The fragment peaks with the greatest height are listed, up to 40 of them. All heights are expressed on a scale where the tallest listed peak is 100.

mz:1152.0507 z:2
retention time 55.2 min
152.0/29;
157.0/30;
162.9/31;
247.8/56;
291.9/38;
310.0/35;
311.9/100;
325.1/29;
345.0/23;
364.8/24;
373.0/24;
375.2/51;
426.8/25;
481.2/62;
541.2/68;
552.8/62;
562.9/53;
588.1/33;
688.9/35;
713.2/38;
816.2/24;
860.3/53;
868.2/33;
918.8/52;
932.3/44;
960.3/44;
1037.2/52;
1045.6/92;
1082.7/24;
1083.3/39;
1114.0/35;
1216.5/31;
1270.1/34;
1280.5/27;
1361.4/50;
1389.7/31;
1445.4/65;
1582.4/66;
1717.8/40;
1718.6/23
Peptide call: LVPM[+15.9949]QSEGQTQQTEAAAAANKN
Probability correct: 0.90
Modifications: oxidation on M4
Error: +0.4 ppm
Intensity explained: 27%
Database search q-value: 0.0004
Neutral mass: 2302.087 Da
Order not fixed by the main ion series: L1-V2, M4-Q5, E7-G8, Q9-T10, T13-A16, N20-N22
Peak annotations:
152.0/29 = unknown;
157.0/30 = unknown;
162.9/31 = unknown;
247.8/56 = unknown;
291.9/38 = b3-H2O;
310.0/35 = b3;
311.9/100 = unknown;
325.1/29 = unknown;
345.0/23 = unknown;
364.8/24 = unknown;
373.0/24 = unknown;
375.2/51 = y3;
426.8/25 = unknown;
481.2/62 = unknown;
541.2/68 = unknown;
552.8/62 = unknown;
562.9/53 = unknown;
588.1/33 = y6;
688.9/35 = unknown;
713.2/38 = unknown;
816.2/24 = y16++;
860.3/53 = y17++;
868.2/33 = unknown;
918.8/52 = unknown;
932.3/44 = unknown;
960.3/44 = y10;
1037.2/52 = unknown;
1045.6/92 = y20++;
1082.7/24 = unknown;
1083.3/39 = unknown;
1114.0/35 = unknown;
1216.5/31 = y12;
1270.1/34 = unknown;
1280.5/27 = unknown;
1361.4/50 = unknown;
1389.7/31 = unknown;
1445.4/65 = y14;
1582.4/66 = unknown;
1717.8/40 = unknown;
1718.6/23 = unknown

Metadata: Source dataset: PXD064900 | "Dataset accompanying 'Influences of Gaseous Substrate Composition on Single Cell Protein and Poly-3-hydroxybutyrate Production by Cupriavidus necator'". The sample derives from Cupriavidus necator H16. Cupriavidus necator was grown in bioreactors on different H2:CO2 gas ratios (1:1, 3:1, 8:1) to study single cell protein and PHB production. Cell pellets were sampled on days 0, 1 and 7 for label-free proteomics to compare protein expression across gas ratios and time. Sample details: strain: H16 (ATCC 17699); material: cell pellet; medium: defined minimal medium DSM 55 modified. For digestion, trypsin was used. The instrument was Orbitrap Fusion Lumos. Fragment tolerance: 0.5 m/z.